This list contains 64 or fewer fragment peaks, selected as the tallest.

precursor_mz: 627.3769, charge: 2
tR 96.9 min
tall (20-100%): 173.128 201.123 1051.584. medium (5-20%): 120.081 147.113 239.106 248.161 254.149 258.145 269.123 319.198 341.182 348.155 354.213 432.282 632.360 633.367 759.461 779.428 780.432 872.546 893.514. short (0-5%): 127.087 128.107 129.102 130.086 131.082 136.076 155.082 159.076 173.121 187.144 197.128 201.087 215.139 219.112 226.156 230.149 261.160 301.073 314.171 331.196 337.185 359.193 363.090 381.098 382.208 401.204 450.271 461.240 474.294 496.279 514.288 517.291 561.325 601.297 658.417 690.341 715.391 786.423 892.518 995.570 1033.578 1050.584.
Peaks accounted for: 147.113 y_1 +K, 474.294 y_4 +DIV, 658.417 y_6 +LA, 759.461 y_7 +T, 872.546 y_8 +I, 155.082 b_2 +GP, 269.123 b_3 +N, 382.208 b_4 +I, 129.102 y_1-H2O, 130.086 y_1-NH3, 127.087 a_2, 354.213 a_4
Peptide call: GPNIITLADIVK
How sure: 90%
Chemical formula: C57H100N14O17
Monoisotopic mass: 1252.7391 Da
Matched intensity: 13%
Bonds covered: 7 of 11
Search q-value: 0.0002

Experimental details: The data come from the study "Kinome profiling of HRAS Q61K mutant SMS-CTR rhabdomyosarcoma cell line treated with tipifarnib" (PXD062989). Taxonomy: Homo sapiens. Experimental condition: strain: SMS-CTR; material: rhabdomyosarcoma cell line; genotype: HRAS Q61K mutant; extract: multiplexed kinase inhibitor bead enrichment. enzyme=trypsin. Fragmentation: HCD; instrument: Q Exactive HF.